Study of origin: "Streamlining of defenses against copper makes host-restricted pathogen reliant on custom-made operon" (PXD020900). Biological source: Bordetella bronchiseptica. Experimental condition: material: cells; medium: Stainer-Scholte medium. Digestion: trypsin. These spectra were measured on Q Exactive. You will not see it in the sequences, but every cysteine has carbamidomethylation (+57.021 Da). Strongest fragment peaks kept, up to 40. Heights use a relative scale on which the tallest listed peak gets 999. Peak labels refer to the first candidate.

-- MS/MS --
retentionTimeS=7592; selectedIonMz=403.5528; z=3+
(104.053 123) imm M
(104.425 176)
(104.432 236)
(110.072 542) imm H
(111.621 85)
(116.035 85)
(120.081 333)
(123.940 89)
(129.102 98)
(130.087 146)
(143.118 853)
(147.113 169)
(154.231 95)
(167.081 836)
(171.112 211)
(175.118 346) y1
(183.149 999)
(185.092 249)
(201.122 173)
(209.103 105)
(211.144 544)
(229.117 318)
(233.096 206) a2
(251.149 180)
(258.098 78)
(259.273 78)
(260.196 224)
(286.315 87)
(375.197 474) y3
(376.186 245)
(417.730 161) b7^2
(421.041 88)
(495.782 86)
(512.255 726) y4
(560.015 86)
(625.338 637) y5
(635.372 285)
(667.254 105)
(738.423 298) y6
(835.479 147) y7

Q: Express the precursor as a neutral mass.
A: M = (m/z − 1.00728) × 3 = 1207.637 Da.

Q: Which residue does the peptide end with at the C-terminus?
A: That is arginine (R).

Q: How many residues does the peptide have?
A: 10 residues long.

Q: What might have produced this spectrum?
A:
- EMLPLLHAER	99%

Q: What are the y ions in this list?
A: y1, y3, y4, y5, y6 and y7.

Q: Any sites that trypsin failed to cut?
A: The peptide contains none.

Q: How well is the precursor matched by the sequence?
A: From the calculated m/z, 403.5534, an error of -1.5 ppm follows.

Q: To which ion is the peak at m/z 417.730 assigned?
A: You are looking at b7^2 at m/z 417.730, which corresponds to the first 7 residues (EMLPLLH), charge 2+.